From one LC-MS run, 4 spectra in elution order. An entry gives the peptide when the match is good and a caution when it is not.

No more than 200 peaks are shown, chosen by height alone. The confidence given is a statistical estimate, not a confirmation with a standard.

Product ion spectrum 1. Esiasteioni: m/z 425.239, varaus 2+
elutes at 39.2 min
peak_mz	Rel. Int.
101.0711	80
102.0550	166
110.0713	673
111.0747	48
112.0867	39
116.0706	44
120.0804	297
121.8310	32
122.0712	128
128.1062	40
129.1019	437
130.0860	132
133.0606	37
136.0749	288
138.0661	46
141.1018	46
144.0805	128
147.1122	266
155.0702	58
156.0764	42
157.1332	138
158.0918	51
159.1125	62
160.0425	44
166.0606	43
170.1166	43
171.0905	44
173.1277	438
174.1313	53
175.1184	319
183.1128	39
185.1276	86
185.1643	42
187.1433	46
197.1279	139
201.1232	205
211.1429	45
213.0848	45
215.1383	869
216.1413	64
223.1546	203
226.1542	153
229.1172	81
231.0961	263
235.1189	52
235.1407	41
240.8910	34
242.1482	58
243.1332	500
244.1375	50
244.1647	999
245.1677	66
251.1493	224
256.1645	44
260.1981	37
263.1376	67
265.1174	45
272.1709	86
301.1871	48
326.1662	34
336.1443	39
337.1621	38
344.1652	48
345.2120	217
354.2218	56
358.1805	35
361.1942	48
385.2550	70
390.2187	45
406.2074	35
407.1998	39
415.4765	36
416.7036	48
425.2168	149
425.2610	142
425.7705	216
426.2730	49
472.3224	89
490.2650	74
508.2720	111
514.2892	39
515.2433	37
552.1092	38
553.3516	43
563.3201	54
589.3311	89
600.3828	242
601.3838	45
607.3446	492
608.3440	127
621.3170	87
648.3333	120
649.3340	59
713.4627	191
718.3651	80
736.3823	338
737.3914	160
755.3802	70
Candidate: LEVYTPK
Chance of being right: 99%
Not ruled out: -
Modified residues: none
Chemical formula: C40H64N8O12
Explained intensity: 44%
Observed mass: 848.463 Da
Specificity: one end was not made by the enzyme
What each peak is: 102.0550 Imm-E, 129.1019 y1-18, 130.0860 y1-17, 136.0749 Imm-Y, 147.1122 y1, 215.1383 a2, 216.1413 a2+i, 226.1542 y2-18, 243.1332 b2, 244.1375 b2+i, 244.1647 y2, 245.1677 y2+i, 345.2120 y3, 490.2650 y4-18, 508.2720 y4, 589.3311 y5-18, 607.3446 y5, 608.3440 y5+i, 736.3823 y6, 737.3914 y6+i

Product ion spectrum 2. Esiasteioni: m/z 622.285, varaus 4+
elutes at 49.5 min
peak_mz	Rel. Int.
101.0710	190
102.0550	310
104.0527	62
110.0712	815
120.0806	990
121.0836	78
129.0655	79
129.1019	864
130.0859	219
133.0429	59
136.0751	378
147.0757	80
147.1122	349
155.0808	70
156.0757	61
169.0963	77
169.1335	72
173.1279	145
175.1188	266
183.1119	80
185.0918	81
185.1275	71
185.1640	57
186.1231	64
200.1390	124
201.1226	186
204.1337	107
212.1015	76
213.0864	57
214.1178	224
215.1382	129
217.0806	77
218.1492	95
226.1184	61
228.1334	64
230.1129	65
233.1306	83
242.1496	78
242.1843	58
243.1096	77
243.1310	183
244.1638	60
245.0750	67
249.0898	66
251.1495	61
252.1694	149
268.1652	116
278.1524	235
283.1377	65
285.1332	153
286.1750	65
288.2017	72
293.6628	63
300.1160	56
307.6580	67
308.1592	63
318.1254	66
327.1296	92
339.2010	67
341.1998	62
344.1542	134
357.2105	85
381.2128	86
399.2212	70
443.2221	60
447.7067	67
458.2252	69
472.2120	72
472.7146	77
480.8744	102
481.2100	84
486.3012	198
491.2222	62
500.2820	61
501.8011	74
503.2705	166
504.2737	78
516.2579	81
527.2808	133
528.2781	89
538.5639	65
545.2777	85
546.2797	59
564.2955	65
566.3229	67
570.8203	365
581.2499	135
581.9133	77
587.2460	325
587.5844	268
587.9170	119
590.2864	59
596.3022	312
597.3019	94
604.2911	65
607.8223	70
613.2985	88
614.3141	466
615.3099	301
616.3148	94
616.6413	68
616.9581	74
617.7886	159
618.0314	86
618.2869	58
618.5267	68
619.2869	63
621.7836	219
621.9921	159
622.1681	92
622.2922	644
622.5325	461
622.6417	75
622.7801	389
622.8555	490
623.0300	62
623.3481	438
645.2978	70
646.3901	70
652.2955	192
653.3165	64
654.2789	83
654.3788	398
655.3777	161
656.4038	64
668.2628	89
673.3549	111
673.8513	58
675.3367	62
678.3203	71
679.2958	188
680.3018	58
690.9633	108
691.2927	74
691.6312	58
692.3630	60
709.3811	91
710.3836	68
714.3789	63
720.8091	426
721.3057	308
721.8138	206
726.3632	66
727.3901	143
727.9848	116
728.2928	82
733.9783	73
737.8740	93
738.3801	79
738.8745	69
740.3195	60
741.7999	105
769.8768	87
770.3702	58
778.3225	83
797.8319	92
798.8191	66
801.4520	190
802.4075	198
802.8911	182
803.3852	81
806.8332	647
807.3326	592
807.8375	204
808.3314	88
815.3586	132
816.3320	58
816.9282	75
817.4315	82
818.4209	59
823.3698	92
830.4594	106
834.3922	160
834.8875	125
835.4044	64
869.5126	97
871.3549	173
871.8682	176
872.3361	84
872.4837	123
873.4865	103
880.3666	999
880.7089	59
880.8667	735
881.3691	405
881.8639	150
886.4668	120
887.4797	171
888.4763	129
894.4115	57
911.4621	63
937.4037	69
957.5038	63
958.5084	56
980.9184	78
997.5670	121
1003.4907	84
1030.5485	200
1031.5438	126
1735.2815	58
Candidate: [Formyl]-LKEQSIFGDHRDEEEETHMK
Chance of being right: 75%
Not ruled out: -
Observed mass: 2485.111 Da
What each peak is: 101.0710 Imm-Q, 102.0550 Imm-E, 104.0527 Imm-M, 110.0712 Imm-H, 120.0806 Imm-F, 121.0836 Imm-F+i, 129.1019 y1-18, 130.0859 y1-17, 147.1122 y1, 173.1279 int SI-28, 183.1119 int SI-18, 201.1226 int SI, 217.0806 int DE-28, 242.1843 a2, 245.0750 int DE, 252.1694 b2-18, 278.1524 y2, 307.6580 b5^2, 381.2128 b3-18, 399.2212 b3, 458.2252 int EQSI, 480.8744 y11^3, 481.2100 y11^3+i, 516.2579 y4, 527.2808 b4, 587.2460 y14^3, 587.5844 y14^3+i, 587.9170 y14^3+2i, 596.3022 b5-18, 597.3019 b5-18+i, 614.3141 b5, 618.0314 parent-17^4, 618.2869 parent-17^4+i, 645.2978 y5, 709.3811 b6-18, 710.3836 b6-18+i, 720.8091 y11^2, 721.3057 y11^2+i, 721.8138 y11^2+2i, 727.3901 b6, 778.3225 y12^2, 797.8319 y13-18^2, 806.8332 y13^2, 807.3326 y13^2+i, 807.8375 y13^2+2i, 871.3549 y14-18^2, 880.3666 y14^2, 880.8667 y14^2+i, 881.3691 y14^2+2i, 881.8639 y14^2+3i

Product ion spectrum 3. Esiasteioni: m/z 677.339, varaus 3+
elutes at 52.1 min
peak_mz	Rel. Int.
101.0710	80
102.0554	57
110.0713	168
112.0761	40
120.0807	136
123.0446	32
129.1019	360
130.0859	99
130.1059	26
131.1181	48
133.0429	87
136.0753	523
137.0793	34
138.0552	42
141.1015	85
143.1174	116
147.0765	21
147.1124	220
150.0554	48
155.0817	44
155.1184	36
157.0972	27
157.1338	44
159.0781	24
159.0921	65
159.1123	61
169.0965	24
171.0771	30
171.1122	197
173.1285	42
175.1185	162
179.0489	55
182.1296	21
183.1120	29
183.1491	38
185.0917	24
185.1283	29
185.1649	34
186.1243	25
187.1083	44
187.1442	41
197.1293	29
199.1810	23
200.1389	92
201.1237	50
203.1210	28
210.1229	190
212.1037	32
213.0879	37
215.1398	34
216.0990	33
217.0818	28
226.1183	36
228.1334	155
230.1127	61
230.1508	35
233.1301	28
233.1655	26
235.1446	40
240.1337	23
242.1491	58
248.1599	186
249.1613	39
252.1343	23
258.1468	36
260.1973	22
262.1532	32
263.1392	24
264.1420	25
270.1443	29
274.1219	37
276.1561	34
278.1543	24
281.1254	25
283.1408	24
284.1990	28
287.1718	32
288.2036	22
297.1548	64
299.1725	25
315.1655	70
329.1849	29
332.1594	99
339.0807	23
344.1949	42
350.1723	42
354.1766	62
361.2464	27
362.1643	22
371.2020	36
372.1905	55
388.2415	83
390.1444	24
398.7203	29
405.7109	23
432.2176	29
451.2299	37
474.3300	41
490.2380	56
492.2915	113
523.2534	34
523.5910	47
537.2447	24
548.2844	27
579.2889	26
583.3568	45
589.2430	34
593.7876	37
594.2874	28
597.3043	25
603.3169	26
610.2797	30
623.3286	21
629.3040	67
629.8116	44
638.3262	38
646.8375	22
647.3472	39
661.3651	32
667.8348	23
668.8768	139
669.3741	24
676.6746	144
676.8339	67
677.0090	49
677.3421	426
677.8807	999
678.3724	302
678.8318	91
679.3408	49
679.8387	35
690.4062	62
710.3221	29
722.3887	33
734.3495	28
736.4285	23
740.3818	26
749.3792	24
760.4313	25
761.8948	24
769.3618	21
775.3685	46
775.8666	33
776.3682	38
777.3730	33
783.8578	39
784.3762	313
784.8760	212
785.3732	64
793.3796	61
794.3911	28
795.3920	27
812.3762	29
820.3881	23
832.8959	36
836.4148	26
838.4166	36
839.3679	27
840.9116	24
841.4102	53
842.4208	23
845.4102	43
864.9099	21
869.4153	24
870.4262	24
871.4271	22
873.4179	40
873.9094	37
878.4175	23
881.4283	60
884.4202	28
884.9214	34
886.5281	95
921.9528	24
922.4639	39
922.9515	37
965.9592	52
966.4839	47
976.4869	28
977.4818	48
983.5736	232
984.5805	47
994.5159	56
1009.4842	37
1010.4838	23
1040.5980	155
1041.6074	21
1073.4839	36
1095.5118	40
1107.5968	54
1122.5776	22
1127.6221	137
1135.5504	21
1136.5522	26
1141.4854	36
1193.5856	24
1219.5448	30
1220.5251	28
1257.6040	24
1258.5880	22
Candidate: VALC[Carbamidomethyl]TQVALGM[Oxidation]EHLSNNR as its M+1 isotope
Chance of being right: 70%
Not ruled out: -
Observed mass: 2028.995 Da (M+1 peak)
What each peak is: 101.0710 Imm-Q, 102.0554 Imm-E, 110.0713 Imm-H, 133.0429 Imm-C(cam), 143.1174 a2, 171.1122 b2, 175.1185 y1, 284.1990 b3, 490.2380 y4, 537.2447 y9^2, 593.7876 y10^2, 594.2874 y10^2+i, 597.3043 y11-64^2, 603.3169 y5, 629.3040 y11^2, 629.8116 y11^2+i, 677.0090 parent^3, 677.3421 parent^3+i, 734.3495 y13-17^2, 740.3818 y6, 784.3762 y14-18^2, 784.8760 y14-18^2+i, 785.3732 y14-18^2+2i, 793.3796 y14^2, 841.4102 y15-64^2, 864.9099 y15-17^2, 869.4153 y7, 870.4262 y7+i, 871.4271 y7+2i, 873.4179 y15^2, 1009.4842 y9-64, 1010.4838 y9-64+i, 1073.4839 y9, 1257.6040 y11

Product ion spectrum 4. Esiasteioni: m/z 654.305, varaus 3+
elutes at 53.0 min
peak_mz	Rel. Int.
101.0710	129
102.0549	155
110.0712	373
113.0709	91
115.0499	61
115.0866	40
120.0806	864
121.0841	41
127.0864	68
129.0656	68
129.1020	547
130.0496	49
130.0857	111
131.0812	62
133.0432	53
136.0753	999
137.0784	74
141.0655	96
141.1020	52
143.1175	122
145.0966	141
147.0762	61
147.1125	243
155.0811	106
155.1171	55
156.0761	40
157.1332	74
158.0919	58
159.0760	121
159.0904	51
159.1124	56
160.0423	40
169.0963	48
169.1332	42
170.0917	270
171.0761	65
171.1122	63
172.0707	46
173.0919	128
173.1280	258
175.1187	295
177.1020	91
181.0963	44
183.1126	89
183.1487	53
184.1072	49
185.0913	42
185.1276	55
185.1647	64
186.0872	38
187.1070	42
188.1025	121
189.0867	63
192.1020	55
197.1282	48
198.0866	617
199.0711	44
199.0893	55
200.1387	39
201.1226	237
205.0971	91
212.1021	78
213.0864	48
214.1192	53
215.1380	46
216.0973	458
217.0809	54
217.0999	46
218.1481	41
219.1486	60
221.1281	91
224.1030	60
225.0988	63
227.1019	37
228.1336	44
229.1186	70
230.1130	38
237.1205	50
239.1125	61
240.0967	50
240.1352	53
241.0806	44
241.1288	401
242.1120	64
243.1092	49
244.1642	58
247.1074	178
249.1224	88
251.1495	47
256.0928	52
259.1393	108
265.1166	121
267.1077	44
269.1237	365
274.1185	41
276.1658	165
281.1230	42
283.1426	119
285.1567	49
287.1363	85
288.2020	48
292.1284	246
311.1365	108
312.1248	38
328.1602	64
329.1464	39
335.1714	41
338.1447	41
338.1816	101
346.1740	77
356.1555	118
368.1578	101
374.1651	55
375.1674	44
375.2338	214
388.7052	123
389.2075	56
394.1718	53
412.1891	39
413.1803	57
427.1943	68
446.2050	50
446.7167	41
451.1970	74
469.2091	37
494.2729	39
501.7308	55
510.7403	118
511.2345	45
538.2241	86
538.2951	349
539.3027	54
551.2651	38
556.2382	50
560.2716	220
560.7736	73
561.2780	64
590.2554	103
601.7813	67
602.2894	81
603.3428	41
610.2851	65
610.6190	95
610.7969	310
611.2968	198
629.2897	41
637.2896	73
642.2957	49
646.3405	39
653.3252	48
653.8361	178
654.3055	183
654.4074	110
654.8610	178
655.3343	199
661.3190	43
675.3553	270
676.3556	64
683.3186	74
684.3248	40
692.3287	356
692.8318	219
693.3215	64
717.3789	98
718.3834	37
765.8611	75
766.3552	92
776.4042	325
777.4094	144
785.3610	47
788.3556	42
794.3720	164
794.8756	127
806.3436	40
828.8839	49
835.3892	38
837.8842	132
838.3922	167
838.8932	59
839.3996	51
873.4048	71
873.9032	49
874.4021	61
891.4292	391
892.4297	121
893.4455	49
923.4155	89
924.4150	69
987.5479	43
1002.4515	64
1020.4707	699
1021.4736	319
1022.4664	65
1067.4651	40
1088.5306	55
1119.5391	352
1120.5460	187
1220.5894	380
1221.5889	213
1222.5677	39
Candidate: GGTASGFYTVEDTHYVTR
Chance of being right: 99%
Not ruled out: -
Modified residues: none
Chemical formula: C86H125N23O30
Explained intensity: 68%
Observed mass: 1959.893 Da
Specificity: one end was not made by the enzyme
What each peak is: 102.0549 Imm-E, 110.0712 Imm-H, 115.0499 b2, 120.0806 Imm-F, 121.0841 Imm-F+i, 131.0812 int GT-28, 136.0753 Imm-Y, 137.0784 Imm-Y+i, 141.0655 int GT-18, 145.0966 int TA-28, 155.0811 int TA-18, 158.0919 y1-17, 159.0760 int GT, 173.0919 int TA, 173.1280 int TV-28, 175.1187 y1, 177.1020 int GF-28, 183.1126 int TV-18, 188.1025 a3, 189.0867 int DT-28, 198.0866 b3-18, 199.0711 int DT-18, 199.0893 b3-18+i, 201.1226 int TV, 205.0971 int GF, 212.1021 int GTA-18, 216.0973 b3, 217.0809 int DT, 217.0999 b3+i, 229.1186 int VE, 230.1130 int GTA, 237.1205 int YT-28, 239.1125 int TH, 247.1074 int YT-18, 259.1393 y2-17, 265.1166 int YT, 269.1237 b4-18, 274.1185 int SGF-18, 276.1658 y2, 283.1426 int FY-28, 287.1363 b4, 292.1284 int SGF, 311.1365 int FY, 338.1816 y5^2, 346.1740 a5, 356.1555 b5-18, 368.1578 int GFY, 374.1651 b5, 375.2338 y3, 388.7052 y6^2, 389.2075 y6^2+i, 413.1803 b6-18, 469.2091 int GFYT, 501.7308 y8-18^2, 510.7403 y8^2, 538.2951 y4, 539.3027 y4+i, 551.2651 y9-18^2, 560.2716 y9^2, 560.7736 y9^2+i, 561.2780 y9^2+2i, 602.2894 y10-17^2, 610.7969 y10^2, 611.2968 y10^2+i, 654.3055 parent^3, 675.3553 y5, 676.3556 y5+i, 683.3186 y11-18^2, 692.3287 y11^2, 692.8318 y11^2+i, 765.8611 y12^2, 776.4042 y6, 777.4094 y6+i, 785.3610 y13-18^2, 794.3720 y13^2, 794.8756 y13^2+i, 828.8839 y14-18^2, 837.8842 y14^2, 838.3922 y14^2+i, 838.8932 y14^2+2i, 839.3996 y14^2+3i, 873.4048 y15^2, 873.9032 y15^2+i, 874.4021 y15^2+2i, 891.4292 y7, 892.4297 y7+i, 923.4155 b10-18, 924.4150 b10-18+i, 1002.4515 y8-18, 1020.4707 y8, 1021.4736 y8+i, 1119.5391 y9, 1120.5460 y9+i, 1220.5894 y10, 1221.5889 y10+i

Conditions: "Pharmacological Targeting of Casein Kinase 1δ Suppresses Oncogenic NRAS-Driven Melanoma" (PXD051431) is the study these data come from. Sampled organism(s): Homo sapiens. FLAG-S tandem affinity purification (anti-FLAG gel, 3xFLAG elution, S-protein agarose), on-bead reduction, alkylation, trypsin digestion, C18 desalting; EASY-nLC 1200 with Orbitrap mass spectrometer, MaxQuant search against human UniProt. The sample: material: cells; treatment: bait: FLAG-S-USP46; extract: tandem affinity purification (anti-FLAG then S-protein). Proteins were proteolysed with trypsin. Spectra were acquired by HCD fragmentation; the instrument was Q Exactive.